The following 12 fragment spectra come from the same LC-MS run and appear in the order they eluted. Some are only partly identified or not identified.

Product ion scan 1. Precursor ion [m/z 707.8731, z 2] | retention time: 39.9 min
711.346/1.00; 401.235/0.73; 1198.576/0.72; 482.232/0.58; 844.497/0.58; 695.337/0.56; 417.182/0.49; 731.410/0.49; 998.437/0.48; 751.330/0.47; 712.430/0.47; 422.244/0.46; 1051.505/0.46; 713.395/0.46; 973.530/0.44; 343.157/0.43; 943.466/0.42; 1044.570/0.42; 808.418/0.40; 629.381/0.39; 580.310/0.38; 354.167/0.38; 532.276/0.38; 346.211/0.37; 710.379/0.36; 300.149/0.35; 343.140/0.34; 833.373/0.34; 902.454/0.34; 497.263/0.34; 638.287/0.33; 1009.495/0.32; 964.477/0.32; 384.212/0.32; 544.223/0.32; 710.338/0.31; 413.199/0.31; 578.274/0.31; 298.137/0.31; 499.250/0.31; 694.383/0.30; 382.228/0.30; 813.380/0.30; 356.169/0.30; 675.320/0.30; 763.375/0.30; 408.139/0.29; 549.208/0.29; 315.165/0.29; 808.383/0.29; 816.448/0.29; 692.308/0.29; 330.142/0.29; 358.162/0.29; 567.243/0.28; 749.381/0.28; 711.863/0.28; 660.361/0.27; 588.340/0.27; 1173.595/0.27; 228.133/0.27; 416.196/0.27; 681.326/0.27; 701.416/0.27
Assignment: ALDEVADISVPASK [weak]
Interpreted peaks:
y8: 816.448
y6: 588.340
y7: 701.416

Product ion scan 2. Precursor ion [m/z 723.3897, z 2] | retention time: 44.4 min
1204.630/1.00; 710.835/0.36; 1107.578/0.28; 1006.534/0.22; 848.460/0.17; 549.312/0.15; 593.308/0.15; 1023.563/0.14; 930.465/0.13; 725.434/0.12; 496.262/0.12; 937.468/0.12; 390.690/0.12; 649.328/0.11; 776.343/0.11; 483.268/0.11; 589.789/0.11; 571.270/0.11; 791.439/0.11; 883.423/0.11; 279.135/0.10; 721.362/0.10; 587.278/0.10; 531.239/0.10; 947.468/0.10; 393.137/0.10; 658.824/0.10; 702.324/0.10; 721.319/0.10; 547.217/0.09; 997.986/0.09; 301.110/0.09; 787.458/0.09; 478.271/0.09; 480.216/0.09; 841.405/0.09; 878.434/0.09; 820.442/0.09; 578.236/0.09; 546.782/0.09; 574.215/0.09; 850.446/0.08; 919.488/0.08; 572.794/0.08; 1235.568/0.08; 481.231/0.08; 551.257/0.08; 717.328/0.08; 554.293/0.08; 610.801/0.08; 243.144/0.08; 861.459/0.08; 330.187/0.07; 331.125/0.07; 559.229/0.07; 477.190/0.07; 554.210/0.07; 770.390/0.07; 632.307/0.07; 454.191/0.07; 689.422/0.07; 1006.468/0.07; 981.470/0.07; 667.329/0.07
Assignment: IQPTGTGELFGGLR [strong]
Elemental formula: C64H104N18O20
Mass error: -1.8 ppm
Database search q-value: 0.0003
Interpreted peaks:
y12: 1204.630
y11: 1107.578
y10: 1006.534
y8: 848.460
y5: 549.312
y7: 791.439
y11^2+: 554.293

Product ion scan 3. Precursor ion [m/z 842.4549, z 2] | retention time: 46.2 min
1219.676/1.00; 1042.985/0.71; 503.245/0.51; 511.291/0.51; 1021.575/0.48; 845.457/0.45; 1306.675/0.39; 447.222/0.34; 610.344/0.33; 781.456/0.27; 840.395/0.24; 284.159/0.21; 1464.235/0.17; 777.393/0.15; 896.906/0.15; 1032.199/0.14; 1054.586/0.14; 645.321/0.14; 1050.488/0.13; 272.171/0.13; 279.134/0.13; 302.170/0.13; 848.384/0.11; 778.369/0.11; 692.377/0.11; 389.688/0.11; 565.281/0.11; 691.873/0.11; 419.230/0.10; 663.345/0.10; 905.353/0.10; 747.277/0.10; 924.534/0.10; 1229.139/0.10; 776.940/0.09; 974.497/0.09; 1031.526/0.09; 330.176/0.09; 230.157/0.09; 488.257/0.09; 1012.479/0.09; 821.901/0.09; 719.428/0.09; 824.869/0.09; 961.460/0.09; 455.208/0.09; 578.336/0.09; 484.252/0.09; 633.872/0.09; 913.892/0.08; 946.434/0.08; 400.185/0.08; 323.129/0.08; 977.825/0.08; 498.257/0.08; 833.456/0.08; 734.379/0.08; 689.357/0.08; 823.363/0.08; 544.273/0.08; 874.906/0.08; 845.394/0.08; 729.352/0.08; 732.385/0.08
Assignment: TLSYPTPPLNLQSPR [strong]
Elemental formula: C76H122N20O23
Mass error: -2.3 ppm
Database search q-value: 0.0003
Interpreted peaks:
y11: 1219.676
y9^2+: 511.291
y9: 1021.575
b4-18: 447.222
y11^2+: 610.344
b3-18: 284.159
b6-18: 645.321
y2: 272.171
b3: 302.170
y12^2+ isotope: 692.377
y12^2+: 691.873
precursor-18^2+: 833.456
b5-18: 544.273

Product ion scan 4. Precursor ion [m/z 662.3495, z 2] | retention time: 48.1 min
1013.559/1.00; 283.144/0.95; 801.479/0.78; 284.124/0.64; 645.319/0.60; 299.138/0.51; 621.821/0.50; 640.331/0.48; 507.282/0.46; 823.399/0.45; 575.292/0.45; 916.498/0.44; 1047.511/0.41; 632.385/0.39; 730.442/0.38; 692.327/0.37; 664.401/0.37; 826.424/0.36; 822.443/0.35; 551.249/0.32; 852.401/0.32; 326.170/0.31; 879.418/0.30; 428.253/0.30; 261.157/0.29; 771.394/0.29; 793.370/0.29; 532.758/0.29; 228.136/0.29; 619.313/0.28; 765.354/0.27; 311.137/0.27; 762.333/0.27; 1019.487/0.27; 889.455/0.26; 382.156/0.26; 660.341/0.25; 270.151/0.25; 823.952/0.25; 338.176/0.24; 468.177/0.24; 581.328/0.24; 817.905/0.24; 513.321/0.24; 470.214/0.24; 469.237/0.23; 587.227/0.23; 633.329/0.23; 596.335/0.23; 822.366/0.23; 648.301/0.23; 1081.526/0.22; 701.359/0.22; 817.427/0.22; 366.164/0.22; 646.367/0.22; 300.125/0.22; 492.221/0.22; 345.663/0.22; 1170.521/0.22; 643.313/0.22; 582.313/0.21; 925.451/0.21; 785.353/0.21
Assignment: YFPDAVGSLINK [strong]
Elemental formula: C62H94N14O18
Mass error: -2.0 ppm
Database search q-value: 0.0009
Interpreted peaks:
y10: 1013.559
a2: 283.144
y8: 801.479
internal PDA: 284.124
y10^2+: 507.282
y9: 916.498
y7: 730.442
y2: 261.157
b2: 311.137

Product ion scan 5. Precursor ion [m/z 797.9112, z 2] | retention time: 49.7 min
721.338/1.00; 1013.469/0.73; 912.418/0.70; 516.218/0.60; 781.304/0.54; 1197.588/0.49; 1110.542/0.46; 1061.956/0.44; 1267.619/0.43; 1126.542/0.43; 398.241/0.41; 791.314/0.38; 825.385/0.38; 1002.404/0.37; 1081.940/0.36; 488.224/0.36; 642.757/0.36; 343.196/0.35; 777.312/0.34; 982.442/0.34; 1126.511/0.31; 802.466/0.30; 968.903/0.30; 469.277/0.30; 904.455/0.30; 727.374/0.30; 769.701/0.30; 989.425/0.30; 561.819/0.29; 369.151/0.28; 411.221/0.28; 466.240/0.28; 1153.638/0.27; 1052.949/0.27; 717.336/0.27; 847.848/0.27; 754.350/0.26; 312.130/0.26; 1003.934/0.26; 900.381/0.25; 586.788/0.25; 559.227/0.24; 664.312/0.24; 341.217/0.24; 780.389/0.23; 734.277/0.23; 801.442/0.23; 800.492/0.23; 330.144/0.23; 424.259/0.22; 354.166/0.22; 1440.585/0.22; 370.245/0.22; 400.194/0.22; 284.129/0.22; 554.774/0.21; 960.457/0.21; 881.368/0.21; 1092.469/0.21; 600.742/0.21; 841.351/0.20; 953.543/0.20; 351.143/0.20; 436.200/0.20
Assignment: AAALAALTSAFNSSSGR [strong]
Elemental formula: C67H111N21O24
Mass error: -2.0 ppm
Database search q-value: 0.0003
Interpreted peaks:
y10: 1013.469
y9: 912.418
y12: 1197.588
y11: 1126.542
b5: 398.241
y8: 825.385
b6: 469.277
y7: 754.350
a5: 370.245
y11-18^2+: 554.774

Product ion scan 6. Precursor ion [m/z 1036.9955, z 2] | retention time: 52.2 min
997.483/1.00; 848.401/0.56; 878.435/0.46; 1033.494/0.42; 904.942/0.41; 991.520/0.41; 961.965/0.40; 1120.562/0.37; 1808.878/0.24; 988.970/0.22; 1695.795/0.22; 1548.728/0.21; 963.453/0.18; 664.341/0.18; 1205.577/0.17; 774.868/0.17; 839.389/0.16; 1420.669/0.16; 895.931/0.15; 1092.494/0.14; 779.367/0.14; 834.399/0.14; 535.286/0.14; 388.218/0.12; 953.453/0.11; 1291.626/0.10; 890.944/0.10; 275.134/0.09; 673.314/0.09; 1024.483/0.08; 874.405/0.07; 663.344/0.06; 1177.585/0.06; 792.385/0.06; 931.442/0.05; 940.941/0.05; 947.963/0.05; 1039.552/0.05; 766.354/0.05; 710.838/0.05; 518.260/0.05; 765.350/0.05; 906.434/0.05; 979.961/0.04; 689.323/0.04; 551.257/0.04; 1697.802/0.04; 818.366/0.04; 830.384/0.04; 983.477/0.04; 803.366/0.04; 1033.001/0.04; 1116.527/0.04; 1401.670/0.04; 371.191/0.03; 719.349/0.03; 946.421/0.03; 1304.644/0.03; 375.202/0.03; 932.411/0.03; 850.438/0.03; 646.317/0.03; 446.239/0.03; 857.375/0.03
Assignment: SEEAVEIVTEELAPEEGNK [weak]; else QPEAANVEGGSTSQEERKR [very weak]
Different peptides fit this precursor.
Interpreted peaks for the leading candidate:
y6: 673.314

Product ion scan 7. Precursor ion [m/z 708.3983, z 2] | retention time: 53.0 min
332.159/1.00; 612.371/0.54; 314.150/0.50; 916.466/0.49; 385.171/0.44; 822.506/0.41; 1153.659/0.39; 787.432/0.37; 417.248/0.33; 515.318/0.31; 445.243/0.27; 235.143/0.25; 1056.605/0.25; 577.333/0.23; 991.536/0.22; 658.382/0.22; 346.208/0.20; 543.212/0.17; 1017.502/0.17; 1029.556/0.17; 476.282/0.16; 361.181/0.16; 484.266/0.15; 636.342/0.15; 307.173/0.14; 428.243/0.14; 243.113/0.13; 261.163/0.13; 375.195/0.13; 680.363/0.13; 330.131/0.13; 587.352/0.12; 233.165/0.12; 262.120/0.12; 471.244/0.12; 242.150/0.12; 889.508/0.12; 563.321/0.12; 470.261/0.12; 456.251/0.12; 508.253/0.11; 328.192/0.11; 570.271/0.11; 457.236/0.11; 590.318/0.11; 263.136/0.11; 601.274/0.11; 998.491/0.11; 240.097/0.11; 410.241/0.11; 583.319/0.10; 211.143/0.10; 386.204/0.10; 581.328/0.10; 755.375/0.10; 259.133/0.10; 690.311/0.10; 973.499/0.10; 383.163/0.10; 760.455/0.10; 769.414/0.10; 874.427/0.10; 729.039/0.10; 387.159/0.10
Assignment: YVPSFLPPPLASK [strong]
Elemental formula: C70H106N14O17
Mass error: -2.8 ppm
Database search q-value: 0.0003
Interpreted peaks:
internal PSF: 332.159
y6: 612.371
internal PSF-18: 314.150
y8: 822.506
y11: 1153.659
y5: 515.318
internal PSFL: 445.243
a2: 235.143
y10: 1056.605
y11^2+: 577.333
y7-18^2+: 346.208
y9-18^2+: 476.282
internal PPPLAS: 563.321
b2: 263.136

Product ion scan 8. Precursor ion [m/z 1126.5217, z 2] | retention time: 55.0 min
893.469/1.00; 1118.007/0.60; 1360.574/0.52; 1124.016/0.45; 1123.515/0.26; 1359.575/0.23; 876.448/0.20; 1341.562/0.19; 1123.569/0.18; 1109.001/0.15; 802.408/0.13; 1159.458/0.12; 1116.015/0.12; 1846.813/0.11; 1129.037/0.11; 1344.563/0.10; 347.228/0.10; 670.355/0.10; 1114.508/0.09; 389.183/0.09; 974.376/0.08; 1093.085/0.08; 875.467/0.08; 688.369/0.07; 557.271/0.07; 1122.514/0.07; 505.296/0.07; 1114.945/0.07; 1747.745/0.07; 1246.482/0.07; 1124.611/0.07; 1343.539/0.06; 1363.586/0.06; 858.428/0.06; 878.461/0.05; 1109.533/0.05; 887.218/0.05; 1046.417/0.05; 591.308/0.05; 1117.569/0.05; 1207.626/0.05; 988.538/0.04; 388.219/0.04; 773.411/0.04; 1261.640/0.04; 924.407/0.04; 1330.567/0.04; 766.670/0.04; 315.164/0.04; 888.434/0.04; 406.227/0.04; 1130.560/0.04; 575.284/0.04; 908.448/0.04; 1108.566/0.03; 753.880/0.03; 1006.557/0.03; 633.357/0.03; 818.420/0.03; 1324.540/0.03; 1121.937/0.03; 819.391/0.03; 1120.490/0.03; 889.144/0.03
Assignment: KEMTM(ox)PQEIQSNMLSSPER [moderate]; else KEM(ox)TMPQEIQSNMLSSPER [very weak]
Localization is not certain.
Interpreted peaks for the leading candidate:
precursor-17^2+: 1118.007
y16-17: 1846.813
y6-18: 670.355
b3: 389.183
y6: 688.369
y5-18: 557.271
b15-17: 1747.745
y11: 1261.640
y5: 575.284
y7: 819.391

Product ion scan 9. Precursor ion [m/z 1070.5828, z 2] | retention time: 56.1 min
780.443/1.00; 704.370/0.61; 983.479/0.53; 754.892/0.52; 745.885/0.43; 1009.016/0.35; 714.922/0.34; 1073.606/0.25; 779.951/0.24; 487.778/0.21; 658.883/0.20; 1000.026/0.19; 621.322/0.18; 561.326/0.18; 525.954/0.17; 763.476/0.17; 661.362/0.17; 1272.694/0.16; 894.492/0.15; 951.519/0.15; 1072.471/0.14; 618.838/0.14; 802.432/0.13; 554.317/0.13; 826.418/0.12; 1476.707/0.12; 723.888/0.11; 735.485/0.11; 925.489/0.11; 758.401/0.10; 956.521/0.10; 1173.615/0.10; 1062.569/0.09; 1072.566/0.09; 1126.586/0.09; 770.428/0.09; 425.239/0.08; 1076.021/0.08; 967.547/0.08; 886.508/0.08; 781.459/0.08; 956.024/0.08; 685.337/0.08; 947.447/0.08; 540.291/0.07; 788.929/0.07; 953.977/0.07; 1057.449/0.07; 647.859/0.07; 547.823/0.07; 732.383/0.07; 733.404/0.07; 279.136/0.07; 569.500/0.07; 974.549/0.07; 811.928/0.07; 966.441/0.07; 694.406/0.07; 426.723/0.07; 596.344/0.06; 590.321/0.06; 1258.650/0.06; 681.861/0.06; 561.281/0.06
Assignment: IDPVLSSGVVADGLGVQSSLAR [strong]
Elemental formula: C92H158N26O32
Mass error: -1.2 ppm
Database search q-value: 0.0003
Interpreted peaks:
y6: 661.362
y13: 1272.694
y16^2+: 758.401
y20^2+: 956.521
y12: 1173.615
b4: 425.239
b10: 967.547

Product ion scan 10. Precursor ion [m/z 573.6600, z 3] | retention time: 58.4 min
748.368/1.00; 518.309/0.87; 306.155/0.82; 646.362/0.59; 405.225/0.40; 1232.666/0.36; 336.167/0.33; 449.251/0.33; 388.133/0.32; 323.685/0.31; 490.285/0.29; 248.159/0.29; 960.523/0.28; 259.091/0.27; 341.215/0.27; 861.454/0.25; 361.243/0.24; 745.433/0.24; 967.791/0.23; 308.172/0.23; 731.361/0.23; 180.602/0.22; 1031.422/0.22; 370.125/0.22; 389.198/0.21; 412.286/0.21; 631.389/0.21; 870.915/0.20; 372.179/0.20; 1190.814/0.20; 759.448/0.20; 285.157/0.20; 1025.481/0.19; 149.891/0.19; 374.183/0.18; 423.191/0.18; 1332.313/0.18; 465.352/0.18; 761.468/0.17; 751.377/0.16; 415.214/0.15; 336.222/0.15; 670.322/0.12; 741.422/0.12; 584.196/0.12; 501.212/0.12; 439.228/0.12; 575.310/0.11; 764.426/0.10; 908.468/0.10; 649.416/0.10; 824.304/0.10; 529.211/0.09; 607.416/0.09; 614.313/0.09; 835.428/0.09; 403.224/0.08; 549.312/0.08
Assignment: IPAHVLQVIEEELTK [very strong]
Elemental formula: C78H131N19O24
Mass error: -1.9 ppm
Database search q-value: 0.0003
Interpreted peaks:
y6: 748.368
b5: 518.309
internal PAH: 306.155
internal PAHVLQ: 646.362
internal PAHV: 405.225
internal EEE: 388.133
y4: 490.285
y2: 248.159
y8: 960.523
internal VLQ: 341.215
y7: 861.454
y3: 361.243
internal AHV: 308.172
internal EEE-18: 370.125
b6: 631.389
b7: 759.448

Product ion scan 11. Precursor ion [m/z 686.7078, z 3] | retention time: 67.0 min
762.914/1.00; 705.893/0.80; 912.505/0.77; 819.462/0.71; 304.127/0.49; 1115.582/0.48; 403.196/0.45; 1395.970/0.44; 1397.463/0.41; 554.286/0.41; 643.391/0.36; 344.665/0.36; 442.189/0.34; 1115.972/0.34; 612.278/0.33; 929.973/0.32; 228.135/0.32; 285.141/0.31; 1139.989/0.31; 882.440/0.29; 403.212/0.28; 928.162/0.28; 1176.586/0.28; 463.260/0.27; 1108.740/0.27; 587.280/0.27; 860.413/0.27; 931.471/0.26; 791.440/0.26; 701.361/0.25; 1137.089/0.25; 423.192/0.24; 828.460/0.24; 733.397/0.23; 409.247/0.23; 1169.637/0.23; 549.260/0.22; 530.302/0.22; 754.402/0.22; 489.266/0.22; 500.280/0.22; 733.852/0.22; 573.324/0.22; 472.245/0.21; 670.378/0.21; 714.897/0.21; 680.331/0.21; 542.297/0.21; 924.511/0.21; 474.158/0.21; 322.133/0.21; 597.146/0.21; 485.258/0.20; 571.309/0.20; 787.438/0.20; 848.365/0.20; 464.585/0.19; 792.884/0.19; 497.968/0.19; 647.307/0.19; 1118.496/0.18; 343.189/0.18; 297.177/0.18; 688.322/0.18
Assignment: FSSVINAGILEHFLNAAVR [very strong]
Elemental formula: C94H148N26O26
Mass error: -2.1 ppm
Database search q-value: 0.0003
Interpreted peaks:
y14^2+: 762.914
y13^2+: 705.893
y17^2+: 912.505
y15^2+: 819.462
b3-18: 304.127
b4-18: 403.196
y6: 643.391
b7-18: 701.361
y10: 1169.637
y5: 530.302
y14-17^2+: 754.402
y12^2+: 670.378

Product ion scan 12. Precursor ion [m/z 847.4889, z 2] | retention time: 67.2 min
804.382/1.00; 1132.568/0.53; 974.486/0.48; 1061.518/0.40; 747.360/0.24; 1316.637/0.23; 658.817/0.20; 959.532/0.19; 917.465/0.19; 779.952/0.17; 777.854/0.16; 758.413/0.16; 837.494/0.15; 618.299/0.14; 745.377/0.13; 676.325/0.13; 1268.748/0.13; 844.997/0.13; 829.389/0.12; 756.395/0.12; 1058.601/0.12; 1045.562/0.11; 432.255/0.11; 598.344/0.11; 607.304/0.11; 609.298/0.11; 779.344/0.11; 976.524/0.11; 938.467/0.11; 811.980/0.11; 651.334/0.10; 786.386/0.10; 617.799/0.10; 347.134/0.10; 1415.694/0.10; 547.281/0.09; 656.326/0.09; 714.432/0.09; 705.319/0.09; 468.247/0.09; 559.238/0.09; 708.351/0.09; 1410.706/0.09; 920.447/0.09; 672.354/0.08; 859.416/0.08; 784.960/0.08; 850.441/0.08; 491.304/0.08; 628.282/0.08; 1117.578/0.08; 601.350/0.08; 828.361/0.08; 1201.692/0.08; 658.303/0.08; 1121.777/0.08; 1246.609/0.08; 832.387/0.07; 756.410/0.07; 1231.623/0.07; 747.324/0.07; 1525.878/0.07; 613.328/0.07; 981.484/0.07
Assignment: APLSGPLVIAETLGDLK [strong]
Elemental formula: C77H132N18O24
Mass error: -1.7 ppm
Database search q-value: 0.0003
Interpreted peaks:
y9: 959.532
y12: 1268.748
y10: 1058.601
y16^2+: 811.980
y15: 1525.878

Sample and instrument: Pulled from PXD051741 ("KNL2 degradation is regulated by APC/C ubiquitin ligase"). This sample is of Arabidopsis thaliana origin. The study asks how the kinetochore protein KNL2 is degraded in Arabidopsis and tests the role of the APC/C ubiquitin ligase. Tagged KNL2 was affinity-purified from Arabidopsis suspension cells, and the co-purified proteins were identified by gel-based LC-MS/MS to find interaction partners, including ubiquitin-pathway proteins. The sample: extract: IgG bead affinity purification, in-gel tryptic digest. Cleavage enzyme: trypsin. Spectra were acquired on maXis.